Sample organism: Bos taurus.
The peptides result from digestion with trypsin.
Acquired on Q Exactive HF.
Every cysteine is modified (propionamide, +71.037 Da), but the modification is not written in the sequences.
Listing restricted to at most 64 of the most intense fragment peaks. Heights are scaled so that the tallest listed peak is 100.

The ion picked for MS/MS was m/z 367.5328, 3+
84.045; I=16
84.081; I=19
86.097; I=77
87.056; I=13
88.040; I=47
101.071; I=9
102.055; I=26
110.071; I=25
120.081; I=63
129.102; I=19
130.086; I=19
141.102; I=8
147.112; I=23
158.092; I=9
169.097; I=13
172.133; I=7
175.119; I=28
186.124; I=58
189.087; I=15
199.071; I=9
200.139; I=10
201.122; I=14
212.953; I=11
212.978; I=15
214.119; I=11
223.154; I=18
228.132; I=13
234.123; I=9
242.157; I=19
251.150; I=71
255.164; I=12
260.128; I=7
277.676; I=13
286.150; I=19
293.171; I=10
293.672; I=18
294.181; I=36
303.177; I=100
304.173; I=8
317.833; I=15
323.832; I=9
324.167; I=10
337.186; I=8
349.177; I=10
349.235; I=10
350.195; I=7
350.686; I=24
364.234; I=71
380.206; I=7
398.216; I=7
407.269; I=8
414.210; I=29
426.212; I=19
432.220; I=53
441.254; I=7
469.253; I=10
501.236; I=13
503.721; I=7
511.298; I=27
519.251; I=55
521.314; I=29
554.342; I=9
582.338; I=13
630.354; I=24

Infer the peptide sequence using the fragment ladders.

For the precursor at m/z 367.5328 in charge state 3+, the neutral mass is 1099.577 Da.

y ions: C-terminus first, starting mass water plus a proton (19.018):
y1 175.119: +156.101 = R
y2 303.177: +128.058 = Q
y3 432.220: +129.043 = E
y4 519.251: +87.031 = S
What remains between the final y ion and the whole peptide (MH+)? 581.33 = an open gap

b ions read from the N-terminal end; the starting point is a proton (1.007):
b2 251.150: +250.143 = maybe H + L/I; order not shown
b3 364.234: +113.084 = L/I
b4 511.298: +147.064 = F
b5 582.338: +71.040 = A

These steps get as far as [gap 250.143]LFASEQR, leaving the gaps open. Read L as L or I.

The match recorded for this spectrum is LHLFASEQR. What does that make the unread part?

Gap 250.143 -> LH (250.143)
Its calculated mass is 1099.577 Da, and the precursor gives 1099.577.

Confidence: very strong
Ions assigned:
- y1+, 175.119
- y2+, 303.177
- y3+, 432.220
- y4+, 519.251
- y4++, 260.128
- b2+, 251.150
- b3+, 364.234
- b4+, 511.298
- b5+, 582.338
- y1-NH3+, 158.092
- y2-NH3+, 286.150
- y3-H2O+, 414.210
- y4-H2O+, 501.236
- a2+, 223.154
- a5+, 554.342
- int(HLF), 398.216
- int(HLFA), 469.253
- imm E-H2O, 84.045
- imm L/I, 86.097
- imm Q, 101.071
- imm E, 102.055
- imm H, 110.071
- imm F, 120.081